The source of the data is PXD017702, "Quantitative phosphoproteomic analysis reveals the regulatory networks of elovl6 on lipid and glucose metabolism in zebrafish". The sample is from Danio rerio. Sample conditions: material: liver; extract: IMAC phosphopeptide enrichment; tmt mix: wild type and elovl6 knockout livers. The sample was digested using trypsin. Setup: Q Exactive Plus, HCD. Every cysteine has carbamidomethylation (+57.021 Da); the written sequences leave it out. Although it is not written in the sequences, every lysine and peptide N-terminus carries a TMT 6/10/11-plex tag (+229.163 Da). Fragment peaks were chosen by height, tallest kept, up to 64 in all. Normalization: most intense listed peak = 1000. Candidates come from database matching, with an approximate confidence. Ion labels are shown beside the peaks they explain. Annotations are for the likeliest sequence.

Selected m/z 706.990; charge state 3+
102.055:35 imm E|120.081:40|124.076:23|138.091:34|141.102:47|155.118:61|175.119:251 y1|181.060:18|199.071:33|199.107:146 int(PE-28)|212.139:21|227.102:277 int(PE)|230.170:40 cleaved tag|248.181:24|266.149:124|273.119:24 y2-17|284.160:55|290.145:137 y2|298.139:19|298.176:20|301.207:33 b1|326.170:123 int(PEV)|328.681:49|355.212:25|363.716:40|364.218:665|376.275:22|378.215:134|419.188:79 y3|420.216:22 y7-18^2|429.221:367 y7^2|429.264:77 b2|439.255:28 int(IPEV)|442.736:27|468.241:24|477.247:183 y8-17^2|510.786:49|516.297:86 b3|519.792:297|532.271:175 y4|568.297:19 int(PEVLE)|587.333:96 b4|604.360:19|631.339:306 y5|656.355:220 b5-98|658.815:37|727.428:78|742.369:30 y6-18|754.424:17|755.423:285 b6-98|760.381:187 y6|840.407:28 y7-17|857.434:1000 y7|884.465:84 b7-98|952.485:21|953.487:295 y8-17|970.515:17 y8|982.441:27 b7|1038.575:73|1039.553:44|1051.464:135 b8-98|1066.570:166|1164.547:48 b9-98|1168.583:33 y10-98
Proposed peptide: AQSAS(+79.97)VES(+79.97)IPEVLEDR
Estimated confidence: firm, 99%
PTMs: phosphorylation on S5 and phosphorylation on S8 | Elemental formula: C80[13C]4H142N21[15N]O37P2 | Protein match: Golgi-specific brefeldin A-resistance guanine nucleotide exchange factor 1 isoform X1 (gbf1, A0AA54CV65) | Protein positions: 355-370 | Organism: Danio rerio | Measured neutral mass: 2117.948 Da | Order not shown by the fragments: S5-E7